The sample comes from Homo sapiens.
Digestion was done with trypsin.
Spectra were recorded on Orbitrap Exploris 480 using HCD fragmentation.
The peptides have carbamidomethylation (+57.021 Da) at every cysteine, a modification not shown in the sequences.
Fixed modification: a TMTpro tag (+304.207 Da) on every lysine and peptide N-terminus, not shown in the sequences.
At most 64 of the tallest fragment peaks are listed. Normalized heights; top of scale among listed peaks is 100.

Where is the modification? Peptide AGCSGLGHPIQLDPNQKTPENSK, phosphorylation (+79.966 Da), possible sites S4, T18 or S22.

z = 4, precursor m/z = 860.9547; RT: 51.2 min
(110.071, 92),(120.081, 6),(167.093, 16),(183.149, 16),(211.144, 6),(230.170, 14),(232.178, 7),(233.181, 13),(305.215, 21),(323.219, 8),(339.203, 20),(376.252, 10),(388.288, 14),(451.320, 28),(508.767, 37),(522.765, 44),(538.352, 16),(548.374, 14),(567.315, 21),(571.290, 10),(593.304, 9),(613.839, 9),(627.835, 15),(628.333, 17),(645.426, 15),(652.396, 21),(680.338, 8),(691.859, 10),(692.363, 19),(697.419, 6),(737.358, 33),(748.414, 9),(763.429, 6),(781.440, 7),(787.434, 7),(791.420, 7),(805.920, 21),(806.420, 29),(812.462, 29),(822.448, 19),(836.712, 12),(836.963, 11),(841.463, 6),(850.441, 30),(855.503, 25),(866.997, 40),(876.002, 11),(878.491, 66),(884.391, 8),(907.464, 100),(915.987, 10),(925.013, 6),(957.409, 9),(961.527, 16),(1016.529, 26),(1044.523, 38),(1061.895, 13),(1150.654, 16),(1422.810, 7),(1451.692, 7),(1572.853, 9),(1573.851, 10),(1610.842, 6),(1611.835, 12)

Take y_2 at 538.352, y_3 at 652.396 and y_5 at 878.491: this evidence fits T18 and not S22. Putting the modification on T18 matches b_8++ at 522.765, b_7 at 907.464 and b_8 at 1044.523; putting it on S4 does not. The modification resides on T18; written in full, AGCSGLGHPIQLDPNQKT(ph)PENSK.

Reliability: secure, 99%
Explained peaks: H immonium (110.071), internal PI-CO (183.149), internal PI (211.144), whole tag (305.215), internal PIQ (339.203), b_1 (376.252), y_1 (451.320), b_8++ (522.765), y_2 (538.352), internal PIQLD (567.315), b_9++ (571.290), b_3 (593.304), b_10++ (627.835), b_10++ iso1 (628.333), y_3 (652.396), b_4 (680.338), b_11++ (691.859), y_7-H3PO4++ (697.419), b_5 (737.358), y_4-H2O (763.429), y_4 (781.440), b_13++ (805.920), b_13++ iso1 (806.420), a_6 (822.448), b_6 (850.441), y_10-H3PO4++ (866.997), y_5 (878.491), b_7 (907.464), y_10++ (915.987), y_6-H3PO4 (961.527), a_8 (1016.529), b_8 (1044.523), b_13 (1610.842)